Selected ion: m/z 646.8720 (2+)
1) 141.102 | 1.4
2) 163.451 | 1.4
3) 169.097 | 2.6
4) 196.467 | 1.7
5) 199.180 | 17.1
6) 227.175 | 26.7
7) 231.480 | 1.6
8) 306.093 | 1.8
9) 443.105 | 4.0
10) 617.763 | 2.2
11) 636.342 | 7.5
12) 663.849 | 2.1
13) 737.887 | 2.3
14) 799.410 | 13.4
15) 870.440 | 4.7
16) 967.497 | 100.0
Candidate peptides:
#1 LLVPAYGSFIGR: 90%
Mods: none; Precursor error: +0.5 ppm; Bond coverage: 5 of 11; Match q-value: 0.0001; Precursor neutral mass: 1291.729 Da; Residues the ladder does not order: G7-R12
Marked peaks: 141.10 is internal-PA-CO, 169.10 is internal-PA, 199.18 is a2, 227.18 is b2, 636.34 is y6, 799.41 is y7, 870.44 is y8, 967.50 is y9

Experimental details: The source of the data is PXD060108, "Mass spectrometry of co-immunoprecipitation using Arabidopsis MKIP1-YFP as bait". Organism of origin: Arabidopsis thaliana. Digested with trypsin. Instrument = Q Exactive. Processing: isotope clusters collapsed and converted to charge 1; other peaks left as measured.